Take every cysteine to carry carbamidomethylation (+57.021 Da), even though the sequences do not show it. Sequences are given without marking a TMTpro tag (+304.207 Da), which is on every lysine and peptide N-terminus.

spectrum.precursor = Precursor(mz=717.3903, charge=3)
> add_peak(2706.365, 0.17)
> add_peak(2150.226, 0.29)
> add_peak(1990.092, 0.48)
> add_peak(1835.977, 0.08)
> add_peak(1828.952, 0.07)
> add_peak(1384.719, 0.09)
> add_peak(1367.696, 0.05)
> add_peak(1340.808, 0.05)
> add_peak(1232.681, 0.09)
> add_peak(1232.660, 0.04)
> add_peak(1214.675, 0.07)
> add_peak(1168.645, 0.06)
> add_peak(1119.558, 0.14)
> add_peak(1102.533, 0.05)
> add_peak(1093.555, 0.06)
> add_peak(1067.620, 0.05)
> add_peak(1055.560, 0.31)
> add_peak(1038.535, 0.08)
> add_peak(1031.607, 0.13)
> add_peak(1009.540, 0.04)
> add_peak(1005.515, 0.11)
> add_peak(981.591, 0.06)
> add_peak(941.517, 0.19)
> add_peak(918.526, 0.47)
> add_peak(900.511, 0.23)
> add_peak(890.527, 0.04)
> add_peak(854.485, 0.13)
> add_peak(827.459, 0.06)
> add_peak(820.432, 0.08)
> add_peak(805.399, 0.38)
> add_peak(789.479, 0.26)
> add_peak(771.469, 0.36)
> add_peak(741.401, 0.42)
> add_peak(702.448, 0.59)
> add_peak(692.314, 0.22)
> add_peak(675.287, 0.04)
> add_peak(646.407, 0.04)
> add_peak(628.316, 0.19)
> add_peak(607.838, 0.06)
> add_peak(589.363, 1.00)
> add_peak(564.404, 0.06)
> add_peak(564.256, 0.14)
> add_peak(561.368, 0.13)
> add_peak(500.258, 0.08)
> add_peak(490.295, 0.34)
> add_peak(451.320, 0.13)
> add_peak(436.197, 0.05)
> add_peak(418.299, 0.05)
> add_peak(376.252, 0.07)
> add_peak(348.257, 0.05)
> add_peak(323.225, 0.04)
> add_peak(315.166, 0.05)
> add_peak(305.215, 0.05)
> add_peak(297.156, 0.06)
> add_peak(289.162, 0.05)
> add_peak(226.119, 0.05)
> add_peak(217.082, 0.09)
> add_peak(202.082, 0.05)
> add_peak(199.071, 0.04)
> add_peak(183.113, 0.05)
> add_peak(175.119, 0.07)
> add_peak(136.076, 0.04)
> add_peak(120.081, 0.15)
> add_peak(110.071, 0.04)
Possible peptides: {"ANVISELNSILQQM[Oxidation]NR": "99%"}
Mods: oxidation on M14
Precursor error: +0.2 ppm
Matched intensity: 74%
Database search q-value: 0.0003
Precursor neutral mass: 2149.149 Da
Residues the ladder does not order: none
What each peak is: 175.119 (y1) | 199.071 (int SE-H2O) | 202.082 (int NS) | 217.082 (int SE) | 289.162 (y2) | 297.156 (int LNS-H2O) | 305.215 (whole tag) | 315.166 (int LNS) | 348.257 (a1) | 376.252 (b1) | 436.197 (y3) | 490.295 (b2) | 500.258 (y4-CH4SO) | 561.368 (a3) | 564.256 (y4) | 589.363 (b3) | 628.316 (y5-CH4SO) | 675.287 (y5-NH3) | 692.314 (y5) | 702.448 (b4) | 741.401 (y6-CH4SO) | 771.469 (b5-H2O) | 789.479 (b5) | 805.399 (y6) | 854.485 (y7-CH4SO) | 890.527 (a6) | 900.511 (b6-H2O) | 918.526 (b6) | 941.517 (y8-CH4SO) | 1005.515 (y8) | 1031.607 (b7) | 1055.560 (y9-CH4SO) | 1102.533 (y9-NH3) | 1119.558 (y9) | 1168.645 (y10-CH4SO) | 1214.675 (b9-H2O) | 1232.681 (b9) | 1384.719 (y12-CH4SO)

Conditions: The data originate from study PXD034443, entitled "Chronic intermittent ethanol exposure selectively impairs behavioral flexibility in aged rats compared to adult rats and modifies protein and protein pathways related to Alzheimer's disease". Species: Rattus norvegicus. Proteins were proteolysed with trypsin. Note that the instrument was Q Exactive HF.